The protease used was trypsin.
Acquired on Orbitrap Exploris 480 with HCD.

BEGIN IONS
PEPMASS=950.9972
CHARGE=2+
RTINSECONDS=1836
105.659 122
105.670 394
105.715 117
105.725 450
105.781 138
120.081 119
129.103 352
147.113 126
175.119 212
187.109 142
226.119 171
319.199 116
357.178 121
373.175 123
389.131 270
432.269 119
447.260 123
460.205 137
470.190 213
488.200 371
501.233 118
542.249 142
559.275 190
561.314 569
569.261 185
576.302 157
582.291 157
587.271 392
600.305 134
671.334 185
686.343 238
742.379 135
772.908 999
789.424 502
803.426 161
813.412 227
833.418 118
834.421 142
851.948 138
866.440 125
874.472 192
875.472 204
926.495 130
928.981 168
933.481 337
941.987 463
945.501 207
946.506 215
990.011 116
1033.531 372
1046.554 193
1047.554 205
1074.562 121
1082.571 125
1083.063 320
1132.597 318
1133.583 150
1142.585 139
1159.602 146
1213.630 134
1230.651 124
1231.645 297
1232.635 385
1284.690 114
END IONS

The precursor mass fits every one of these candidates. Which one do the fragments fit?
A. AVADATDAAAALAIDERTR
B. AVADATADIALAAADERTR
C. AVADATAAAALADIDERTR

Choice C (AVADATAAAALADIDERTR). b and y ion matches: 7 for A, 7 for B and 13 for C.

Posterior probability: 0.99
Interpreted peaks: 175.119: y(1), 357.178: b(4), 432.269: y(3), 561.314: y(4), 582.291: b(7)-H2O, 600.305: b(7), 671.334: b(8), 742.379: b(9), 772.908: y(15)^2, 789.424: y(6), 813.412: b(10), 926.495: b(11), 941.987: precursor-H2O^2, 1142.585: y(10)-NH3, 1159.602: y(10), 1213.630: y(11)-NH3, 1230.651: y(11)